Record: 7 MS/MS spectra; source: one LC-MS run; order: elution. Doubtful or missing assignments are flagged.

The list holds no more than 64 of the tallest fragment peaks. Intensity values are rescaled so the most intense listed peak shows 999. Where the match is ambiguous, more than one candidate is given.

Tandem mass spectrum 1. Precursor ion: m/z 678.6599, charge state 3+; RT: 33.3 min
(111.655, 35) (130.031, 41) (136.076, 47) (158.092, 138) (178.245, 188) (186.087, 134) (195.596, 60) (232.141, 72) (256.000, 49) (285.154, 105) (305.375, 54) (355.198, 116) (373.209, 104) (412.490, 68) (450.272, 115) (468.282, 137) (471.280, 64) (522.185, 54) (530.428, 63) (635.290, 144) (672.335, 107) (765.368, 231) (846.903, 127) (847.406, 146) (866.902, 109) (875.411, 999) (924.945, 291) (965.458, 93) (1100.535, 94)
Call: NAVGYGESRPVADNATAEGR - 90%
Assignments: 232.14 = y2 | 1100.54 = y11 | 672.34 = y13(2+) | 765.37 = y15(2+) | 846.90 = y16(2+) | 875.41 = y17(2+) | 924.95 = y18(2+) | 186.09 = b2 | 285.15 = b3 | 866.90 = y17-17(2+) | 158.09 = a2 | 136.08 = immonium Y | 847.41 = y16(2+) isotope

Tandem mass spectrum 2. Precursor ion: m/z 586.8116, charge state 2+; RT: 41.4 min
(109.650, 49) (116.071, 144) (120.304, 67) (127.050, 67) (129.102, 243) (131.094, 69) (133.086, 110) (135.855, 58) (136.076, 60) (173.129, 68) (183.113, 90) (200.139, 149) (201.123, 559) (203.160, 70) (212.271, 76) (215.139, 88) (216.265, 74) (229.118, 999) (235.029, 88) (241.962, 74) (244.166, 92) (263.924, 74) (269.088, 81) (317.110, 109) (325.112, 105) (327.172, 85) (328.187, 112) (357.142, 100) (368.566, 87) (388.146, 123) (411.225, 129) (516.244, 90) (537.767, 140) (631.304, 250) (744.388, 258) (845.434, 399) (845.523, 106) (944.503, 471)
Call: VEVTISNDAKP - 99%
Assignments: 116.07 = y1 | 244.17 = y2 | 631.30 = y6 | 744.39 = y7 | 845.43 = y8 | 944.50 = y9 | 229.12 = b2 | 328.19 = b3 | 411.23 = b4-18 | 201.12 = a2 | 200.14 = internal-AK | 215.14 = internal-TI | 317.11 = internal-SND | 388.15 = internal-SNDA

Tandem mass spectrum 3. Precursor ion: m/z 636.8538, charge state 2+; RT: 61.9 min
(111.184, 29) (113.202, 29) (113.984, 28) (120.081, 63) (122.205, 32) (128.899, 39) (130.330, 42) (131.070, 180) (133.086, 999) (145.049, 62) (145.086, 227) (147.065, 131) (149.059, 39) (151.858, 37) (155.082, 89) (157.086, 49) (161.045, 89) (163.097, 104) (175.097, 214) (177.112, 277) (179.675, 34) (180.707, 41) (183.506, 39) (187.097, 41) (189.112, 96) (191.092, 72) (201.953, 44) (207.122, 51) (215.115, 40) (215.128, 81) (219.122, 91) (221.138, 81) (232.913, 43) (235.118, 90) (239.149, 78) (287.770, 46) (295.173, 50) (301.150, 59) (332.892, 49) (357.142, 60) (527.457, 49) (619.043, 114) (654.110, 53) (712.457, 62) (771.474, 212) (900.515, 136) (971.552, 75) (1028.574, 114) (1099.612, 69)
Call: ATAGAEGIELALR with an M+1 precursor - 90%
Assignments: 771.47 = y7 | 900.52 = y8 | 971.55 = y9 | 1028.57 = y10 | 1099.61 = y11 | 301.15 = b4 | 155.08 = b2-18

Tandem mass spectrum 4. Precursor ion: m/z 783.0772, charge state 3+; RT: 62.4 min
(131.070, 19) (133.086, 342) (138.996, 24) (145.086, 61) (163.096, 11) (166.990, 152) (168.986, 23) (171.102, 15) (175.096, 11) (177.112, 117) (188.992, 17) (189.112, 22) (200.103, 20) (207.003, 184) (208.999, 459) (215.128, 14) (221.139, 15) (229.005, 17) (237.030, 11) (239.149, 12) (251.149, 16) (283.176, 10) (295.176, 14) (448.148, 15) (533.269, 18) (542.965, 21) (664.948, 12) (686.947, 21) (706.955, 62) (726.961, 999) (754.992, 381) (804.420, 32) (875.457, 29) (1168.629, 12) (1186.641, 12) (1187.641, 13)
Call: AQITITGESSATPTIAGTLGNSAGK with an M+1 precursor - 60%
Assignments: 533.27 = y6 | 804.42 = y9 | 875.46 = y10 | 1186.64 = y13 | 200.10 = b2 | 1168.63 = y13-18 | 295.18 = b3-18 | 1187.64 = y13 isotope

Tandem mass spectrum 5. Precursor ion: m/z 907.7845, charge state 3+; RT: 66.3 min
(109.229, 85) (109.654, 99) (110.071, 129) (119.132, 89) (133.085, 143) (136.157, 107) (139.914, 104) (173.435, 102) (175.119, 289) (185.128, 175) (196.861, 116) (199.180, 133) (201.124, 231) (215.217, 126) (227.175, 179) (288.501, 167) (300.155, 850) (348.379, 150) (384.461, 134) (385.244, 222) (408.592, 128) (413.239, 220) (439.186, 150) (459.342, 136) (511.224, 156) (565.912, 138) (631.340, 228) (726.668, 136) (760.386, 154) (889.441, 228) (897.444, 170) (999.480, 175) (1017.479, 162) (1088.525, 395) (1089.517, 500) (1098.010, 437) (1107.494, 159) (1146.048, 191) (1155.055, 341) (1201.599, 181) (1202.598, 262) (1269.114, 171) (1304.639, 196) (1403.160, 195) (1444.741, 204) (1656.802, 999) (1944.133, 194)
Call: LADIIADSQHPDAATIAEEQELVDR with an M+1 precursor - 98%
Assignments: 175.12 = y1 | 631.34 = y5 | 1017.48 = y8 | 1088.53 = y9 | 1201.60 = y10 | 1444.74 = y13 | 1656.80 = y15 | 897.44 = y16(2+) | 1098.01 = y20(2+) | 185.13 = b2 | 300.16 = b3 | 413.24 = b4 | 760.39 = b15(2+) | 999.48 = y8-18 | 1089.52 = y20-17(2+) | 1146.05 = y21-17(2+) | 1202.60 = y22-17(2+) | 385.24 = a4 | 199.18 = internal-II-28 | 227.18 = internal-II | 110.07 = immonium H

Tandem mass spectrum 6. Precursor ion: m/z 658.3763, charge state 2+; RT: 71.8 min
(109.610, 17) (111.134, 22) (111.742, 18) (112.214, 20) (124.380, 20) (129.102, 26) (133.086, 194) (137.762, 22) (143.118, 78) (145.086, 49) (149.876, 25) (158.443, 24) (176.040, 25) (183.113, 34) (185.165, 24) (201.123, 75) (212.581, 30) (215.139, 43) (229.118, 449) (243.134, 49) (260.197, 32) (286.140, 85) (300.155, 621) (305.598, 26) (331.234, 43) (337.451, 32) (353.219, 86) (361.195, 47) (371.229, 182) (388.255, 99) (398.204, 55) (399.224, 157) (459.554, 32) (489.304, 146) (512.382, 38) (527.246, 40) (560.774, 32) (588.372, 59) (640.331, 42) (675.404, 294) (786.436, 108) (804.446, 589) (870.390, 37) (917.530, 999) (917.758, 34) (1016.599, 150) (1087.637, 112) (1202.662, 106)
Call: LDAVIESVTGALK - 99%
Assignments: 260.20 = y2 | 331.23 = y3 | 388.26 = y4 | 489.30 = y5 | 588.37 = y6 | 675.40 = y7 | 804.45 = y8 | 917.53 = y9 | 1016.60 = y10 | 1087.64 = y11 | 1202.66 = y12 | 229.12 = b2 | 300.16 = b3 | 399.22 = b4 | 129.10 = y1-18 | 371.23 = y4-17 | 786.44 = y8-18 | 201.12 = a2 | 215.14 = internal-IE-28 | 243.13 = internal-IE | 286.14 = internal-DAV

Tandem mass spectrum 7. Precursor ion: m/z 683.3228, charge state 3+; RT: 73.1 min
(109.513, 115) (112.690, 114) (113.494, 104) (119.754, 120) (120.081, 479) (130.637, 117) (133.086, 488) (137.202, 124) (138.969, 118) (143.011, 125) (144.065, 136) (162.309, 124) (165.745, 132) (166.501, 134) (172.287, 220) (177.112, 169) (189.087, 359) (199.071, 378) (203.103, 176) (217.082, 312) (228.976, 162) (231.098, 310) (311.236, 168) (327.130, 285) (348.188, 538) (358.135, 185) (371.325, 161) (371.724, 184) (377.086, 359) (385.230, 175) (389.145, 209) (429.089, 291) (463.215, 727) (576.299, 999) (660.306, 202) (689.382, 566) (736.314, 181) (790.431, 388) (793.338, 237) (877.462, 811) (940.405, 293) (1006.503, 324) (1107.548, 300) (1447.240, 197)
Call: DTQYDIGFTESTLLDGSGK with an M+1 precursor - 99%
Assignments: 348.19 = y4 | 463.22 = y5 | 576.30 = y6 | 689.38 = y7 | 790.43 = y8 | 877.46 = y9 | 1006.50 = y10 | 1107.55 = y11 | 217.08 = b2 | 736.31 = b6 | 793.34 = b7 | 940.41 = b8 | 199.07 = b2-18 | 327.13 = b3-18 | 189.09 = a2 | 203.10 = internal-TE-28 | 231.10 = internal-TE | 120.08 = immonium F

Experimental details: Digest: trypsin.